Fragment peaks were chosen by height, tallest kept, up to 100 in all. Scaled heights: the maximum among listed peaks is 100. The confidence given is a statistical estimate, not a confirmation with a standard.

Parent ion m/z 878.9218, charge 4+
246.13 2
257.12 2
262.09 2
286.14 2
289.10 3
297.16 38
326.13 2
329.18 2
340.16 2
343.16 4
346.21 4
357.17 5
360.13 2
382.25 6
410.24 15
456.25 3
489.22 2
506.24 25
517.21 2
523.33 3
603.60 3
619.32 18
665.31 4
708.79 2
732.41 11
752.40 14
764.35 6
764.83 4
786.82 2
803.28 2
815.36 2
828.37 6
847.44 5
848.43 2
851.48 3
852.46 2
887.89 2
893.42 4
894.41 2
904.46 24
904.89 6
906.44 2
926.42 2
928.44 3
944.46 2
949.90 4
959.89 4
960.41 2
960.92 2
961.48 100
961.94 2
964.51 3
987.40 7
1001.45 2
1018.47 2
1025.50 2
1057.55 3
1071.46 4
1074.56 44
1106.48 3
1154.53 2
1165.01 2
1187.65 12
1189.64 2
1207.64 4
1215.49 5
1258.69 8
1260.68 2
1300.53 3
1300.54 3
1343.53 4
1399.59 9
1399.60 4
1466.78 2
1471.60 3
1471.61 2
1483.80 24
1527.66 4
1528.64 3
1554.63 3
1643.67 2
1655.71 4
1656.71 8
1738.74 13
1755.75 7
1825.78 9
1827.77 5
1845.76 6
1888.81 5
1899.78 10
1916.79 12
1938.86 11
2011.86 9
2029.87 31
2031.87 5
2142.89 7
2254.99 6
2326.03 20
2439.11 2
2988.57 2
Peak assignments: y3 +QAK at 346.21, y4 +C[+57.0215] at 506.24, y5 +I at 619.32, y6 +I at 732.41, y7 +D at 847.44, y8 +G at 904.46, y9 +G at 961.48, y10 +L at 1074.56, y11 +L at 1187.65, y12 +A at 1258.69, y14 +PQ at 1483.80, y19++ at 1057.55, b4 at 357.17, b5 +C[+57.0215] at 517.21, b9 at 987.40, b12 +PSE at 1300.53, b13 +V at 1399.60, b14 +Q at 1527.66, b15 +Q at 1655.71, b15++ at 828.37, b17 +TC[+57.0215] at 1916.79, b18 +I at 2029.87, b20 +PQ at 2254.99, b21 +A at 2326.03, b22 +L at 2439.11, y3-NH3 at 329.18, y4-NH3 at 489.22, y9-NH3 at 944.46, y14-NH3 at 1466.78, b16-H2O at 1738.74, b17-NH3 at 1899.78, b17-H2O++ at 949.90, b18-H2O at 2011.86, a17 at 1888.81, QQ internal at 257.12, TC[+57.0215] internal at 262.09, IGD internal at 286.14, C[+57.0215]Q internal at 289.10, PQA internal at 297.16, LGGD internal at 343.16, C[+57.0215]QA internal at 360.13, IPQA internal at 410.24, PQALL internal at 523.33, b15 iso1 at 1656.71
Shortlist:
1. AIGDC[+57.0215]GFEHPSEVQQTC[+57.0215]IPQALLGGDIIC[+57.0215]QAK (firm, 99%)
Chemical formula: C149H238N42O50S3
Monoisotopic mass: 3511.6534 Da
From protein: ATP-dependent RNA helicase SUB2 (BJF96_g3778, A0AA44WL24)
Protein positions: 68-99
Organism: Verticillium dahliae
Order not fixed by the main ion series: A1-D4, G6-H9, P10-E12, T16-C17, P19-Q20, Q30-K32

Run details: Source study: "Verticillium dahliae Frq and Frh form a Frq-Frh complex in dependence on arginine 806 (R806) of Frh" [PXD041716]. Source organism: Verticillium dahliae JR2. The peptides result from digestion with trypsin. Mass spectrometer: Q Exactive HF. These are deconvoluted peaks, so an ion of higher charge, the precursor included, can appear at its 1+ m/z.